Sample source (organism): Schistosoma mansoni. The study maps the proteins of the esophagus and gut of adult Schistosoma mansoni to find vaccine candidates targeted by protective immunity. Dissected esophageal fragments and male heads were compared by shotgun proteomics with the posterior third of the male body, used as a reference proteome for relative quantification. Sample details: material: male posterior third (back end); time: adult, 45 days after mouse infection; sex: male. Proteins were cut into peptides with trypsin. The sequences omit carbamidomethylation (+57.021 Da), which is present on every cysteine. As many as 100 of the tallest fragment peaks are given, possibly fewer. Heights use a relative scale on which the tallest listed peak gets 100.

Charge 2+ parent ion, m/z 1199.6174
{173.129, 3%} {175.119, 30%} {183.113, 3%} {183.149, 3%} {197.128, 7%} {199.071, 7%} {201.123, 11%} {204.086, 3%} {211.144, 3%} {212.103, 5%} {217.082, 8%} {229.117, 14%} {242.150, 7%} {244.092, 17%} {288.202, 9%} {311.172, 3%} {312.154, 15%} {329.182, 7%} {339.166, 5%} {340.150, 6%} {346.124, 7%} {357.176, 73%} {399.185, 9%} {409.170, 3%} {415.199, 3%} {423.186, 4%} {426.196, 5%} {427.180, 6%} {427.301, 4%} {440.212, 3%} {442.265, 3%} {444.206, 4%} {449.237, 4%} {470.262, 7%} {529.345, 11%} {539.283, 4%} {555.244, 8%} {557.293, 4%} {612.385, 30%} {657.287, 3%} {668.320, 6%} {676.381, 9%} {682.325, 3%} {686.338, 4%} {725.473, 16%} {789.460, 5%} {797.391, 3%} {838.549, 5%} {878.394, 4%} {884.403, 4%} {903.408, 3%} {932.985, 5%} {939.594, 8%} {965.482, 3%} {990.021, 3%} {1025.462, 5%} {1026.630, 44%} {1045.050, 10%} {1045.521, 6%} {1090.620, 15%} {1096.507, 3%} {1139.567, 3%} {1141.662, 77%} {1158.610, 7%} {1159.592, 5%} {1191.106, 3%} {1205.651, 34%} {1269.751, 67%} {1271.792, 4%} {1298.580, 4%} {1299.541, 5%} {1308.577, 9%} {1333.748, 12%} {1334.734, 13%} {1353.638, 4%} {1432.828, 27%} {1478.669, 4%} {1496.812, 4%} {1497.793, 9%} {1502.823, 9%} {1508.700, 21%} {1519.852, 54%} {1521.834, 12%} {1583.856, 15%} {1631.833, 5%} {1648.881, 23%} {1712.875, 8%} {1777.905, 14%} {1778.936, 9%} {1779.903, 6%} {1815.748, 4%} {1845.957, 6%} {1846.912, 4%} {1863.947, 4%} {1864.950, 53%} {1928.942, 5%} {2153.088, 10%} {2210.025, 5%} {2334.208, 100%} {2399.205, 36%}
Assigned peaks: y1 175.119, a2 201.123, b2 229.117, y2 288.202, a3 329.182, b3-H2O 339.166, b3-NH3 340.150, internal SEE 346.124, b3 357.176, a4 442.265, internal DQLS 444.206, b4 470.262, y4 529.345, b5-H2O 539.283, b5 557.293, y5-CH4SO 612.385, b6-H2O 668.320, y5 676.381, b6 686.338, y6 789.460, y7-CH4SO 838.549, b8-H2O 884.403, y8-CH4SO 939.594, y9-CH4SO 1026.630, y9 1090.620, y10-CH4SO 1141.662, p-NH3++ 1191.106, y10 1205.651, y11-CH4SO 1269.751, b11 1308.577, y11 1333.748, b13-H2O 1478.669, y12 1496.812, y13-CH4SO 1519.852, y13 1583.856, y14-CH4SO 1648.881, y14 1712.875, y16-CH4SO 1864.950, y16 1928.942, y18-NH3 2153.088
Interpretation: LDQLSEESYKDSTLIM[+15.9949]QLLR 99%
Modifications: oxidation on M16 | Molecular formula: C103H172N26O37S | Calculated mass: 2397.2097 Da | Precursor error: +4.4 ppm | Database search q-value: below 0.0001 | From protein: 14-3-3 epsilon (Q9U491) | Position in protein: 206-225 | Residues the ladder does not order: L1-D2, S12-L14, Q17-L18